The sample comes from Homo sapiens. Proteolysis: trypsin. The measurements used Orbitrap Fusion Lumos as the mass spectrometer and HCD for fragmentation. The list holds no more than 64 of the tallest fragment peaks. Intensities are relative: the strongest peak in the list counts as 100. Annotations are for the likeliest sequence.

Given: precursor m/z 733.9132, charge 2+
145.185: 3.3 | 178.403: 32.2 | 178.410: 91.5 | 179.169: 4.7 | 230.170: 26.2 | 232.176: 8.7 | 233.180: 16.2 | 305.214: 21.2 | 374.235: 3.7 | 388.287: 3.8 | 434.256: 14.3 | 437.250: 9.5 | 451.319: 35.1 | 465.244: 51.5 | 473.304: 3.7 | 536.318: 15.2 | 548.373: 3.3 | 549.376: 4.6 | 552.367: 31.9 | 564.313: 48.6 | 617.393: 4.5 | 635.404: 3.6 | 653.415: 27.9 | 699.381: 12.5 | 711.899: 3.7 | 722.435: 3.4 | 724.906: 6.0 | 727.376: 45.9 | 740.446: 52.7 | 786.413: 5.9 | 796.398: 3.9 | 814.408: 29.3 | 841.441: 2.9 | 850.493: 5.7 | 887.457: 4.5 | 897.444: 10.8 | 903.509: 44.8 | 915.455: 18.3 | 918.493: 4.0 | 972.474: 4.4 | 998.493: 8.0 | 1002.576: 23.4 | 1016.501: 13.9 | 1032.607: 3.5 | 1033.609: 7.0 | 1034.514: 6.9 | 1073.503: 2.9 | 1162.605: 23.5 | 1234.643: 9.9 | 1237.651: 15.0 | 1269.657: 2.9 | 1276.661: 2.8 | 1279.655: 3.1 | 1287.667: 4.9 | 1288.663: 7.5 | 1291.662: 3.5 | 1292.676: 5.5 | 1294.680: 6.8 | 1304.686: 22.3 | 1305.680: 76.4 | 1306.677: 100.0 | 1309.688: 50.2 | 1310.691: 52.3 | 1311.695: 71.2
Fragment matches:
451.319 y1 +K(+304.21)
552.367 y2 +T
653.415 y3 +T
740.446 y4 +S
903.509 y5 +Y
1002.576 y6 +V
465.244 b1 +(+304.21)-C(+57.02)
564.313 b2 +V
727.376 b3 +Y
814.408 b4 +S
915.455 b5 +T
1016.501 b6 +T
635.404 y3-H2O
722.435 y4-H2O
796.398 b4-H2O
897.444 b5-H2O
998.493 b6-H2O
437.250 a1
536.318 a2
699.381 a3
786.413 a4
887.457 a5
724.906 precursor-H2O²⁺
305.214 tag ion
Peptide: (+304.21)-C(+57.02)VYSTTK(+304.21)
Estimated confidence: 99%
Elemental formula: C52[13C]14H109N11[15N]4O19S
Calculated mass: 1465.8096 Da
Precursor error: +1.5 ppm
From protein: Dehydrogenase/reductase SDR family member 6 (BDH2, Q9BUT1)
Organism: Homo sapiens
Order not shown by the fragments: none